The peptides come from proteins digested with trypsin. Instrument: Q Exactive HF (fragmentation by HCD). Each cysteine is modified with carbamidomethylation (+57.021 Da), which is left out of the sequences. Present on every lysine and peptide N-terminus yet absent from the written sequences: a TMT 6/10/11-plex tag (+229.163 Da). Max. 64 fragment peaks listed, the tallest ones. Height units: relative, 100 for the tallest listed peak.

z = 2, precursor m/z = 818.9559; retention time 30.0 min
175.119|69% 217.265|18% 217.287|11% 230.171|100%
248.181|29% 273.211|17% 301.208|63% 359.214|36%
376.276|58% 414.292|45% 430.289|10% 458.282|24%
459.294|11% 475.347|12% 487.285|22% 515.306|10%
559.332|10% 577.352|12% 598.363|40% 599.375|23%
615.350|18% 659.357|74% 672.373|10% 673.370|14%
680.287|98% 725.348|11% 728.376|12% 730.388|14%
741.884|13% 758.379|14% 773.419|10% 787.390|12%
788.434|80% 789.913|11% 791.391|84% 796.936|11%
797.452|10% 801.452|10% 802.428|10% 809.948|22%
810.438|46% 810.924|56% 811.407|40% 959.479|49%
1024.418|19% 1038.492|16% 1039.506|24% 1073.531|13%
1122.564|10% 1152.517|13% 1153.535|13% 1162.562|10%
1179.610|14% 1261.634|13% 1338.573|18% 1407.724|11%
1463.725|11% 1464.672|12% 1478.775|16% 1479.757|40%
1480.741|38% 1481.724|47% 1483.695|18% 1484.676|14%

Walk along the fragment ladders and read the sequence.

The 2+ precursor at m/z 818.9559 corresponds to a neutral mass of 1635.897 Da.

b ladder from the N-terminus, baseline proton = 1.007:
b1 359.214: +358.207 = E with the terminal +229.16
b2 458.282: +99.068 = V
b3 559.332: +101.050 = T
b4 673.370: +114.038 = N
b 1162.562: +489.192 = an unresolved gap
b 1261.634: +99.072 = V
End of the b ladder to MH+ - H2O: 357.26 = K(+229.16)

Result: EVTN[gap 489.192]VK, incomplete where a mass is shown.

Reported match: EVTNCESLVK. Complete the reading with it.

489.192: C[Carbamidomethyl]ESL, 489.189 by calculation
The peptide's calculated mass is 1635.891 Da.

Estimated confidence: firm
Peak labels: 230.17 -> cleaved tag, 359.21 -> b1, 376.28 -> y1, 430.29 -> a2, 458.28 -> b2, 475.35 -> y2, 559.33 -> b3, 673.37 -> b4, 809.95 -> precursor-18(2+), 810.44 -> precursor-17(2+), 1162.56 -> b8, 1261.63 -> b9
Apparently also in the isolation window: AWQGTADGGMMER, charge 2, m/z 819.88; its peaks: 175.12 -> y1, 487.29 -> b2, 615.35 -> b3, 680.29 -> y6, 773.42 -> b5, 959.48 -> b7, 1024.42 -> y10